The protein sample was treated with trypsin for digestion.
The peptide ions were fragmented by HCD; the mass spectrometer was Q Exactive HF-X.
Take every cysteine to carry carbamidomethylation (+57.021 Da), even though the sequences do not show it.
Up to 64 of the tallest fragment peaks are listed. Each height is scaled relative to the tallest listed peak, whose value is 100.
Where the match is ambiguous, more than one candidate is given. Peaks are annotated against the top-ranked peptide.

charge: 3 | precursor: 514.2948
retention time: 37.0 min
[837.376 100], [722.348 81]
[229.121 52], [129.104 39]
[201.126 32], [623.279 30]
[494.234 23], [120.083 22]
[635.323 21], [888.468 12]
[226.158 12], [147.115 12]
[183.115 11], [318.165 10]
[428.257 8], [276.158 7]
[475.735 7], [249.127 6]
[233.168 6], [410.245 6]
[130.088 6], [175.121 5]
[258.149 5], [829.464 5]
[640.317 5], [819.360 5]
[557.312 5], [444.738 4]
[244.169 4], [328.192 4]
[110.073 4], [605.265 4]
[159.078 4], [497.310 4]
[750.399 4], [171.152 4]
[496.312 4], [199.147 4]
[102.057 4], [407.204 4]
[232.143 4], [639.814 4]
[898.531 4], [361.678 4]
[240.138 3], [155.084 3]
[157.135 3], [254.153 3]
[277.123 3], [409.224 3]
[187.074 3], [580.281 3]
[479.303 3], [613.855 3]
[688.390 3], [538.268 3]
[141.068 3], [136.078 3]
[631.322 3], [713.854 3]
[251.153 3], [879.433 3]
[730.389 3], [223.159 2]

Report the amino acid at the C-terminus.
Arginine [R].

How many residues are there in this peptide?
A total of 14 residues.

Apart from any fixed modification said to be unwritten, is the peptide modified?
No, none to report.

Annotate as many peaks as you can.
175.121: y1 +R; 409.224: y3 +SF; 538.268: y4 +E; 635.323: y5 +P; 318.165: y5++; 888.468: y8 +PGV; 444.738: y8++; 557.312: y10++ +PK; 613.855: y11++ +I; 187.074: b2 +GE; 428.257: b4 +KI; 410.245: b4-H2O; 254.153: b5-H2O++; 159.078: a2; 102.057: imm(E); 120.083: imm(F)

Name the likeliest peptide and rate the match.
GEKIPKPGVPESFR
Confidence: 99%
Alternative assignments: none found

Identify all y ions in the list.
y1, y3, y4, y5, y8, y10 and y11.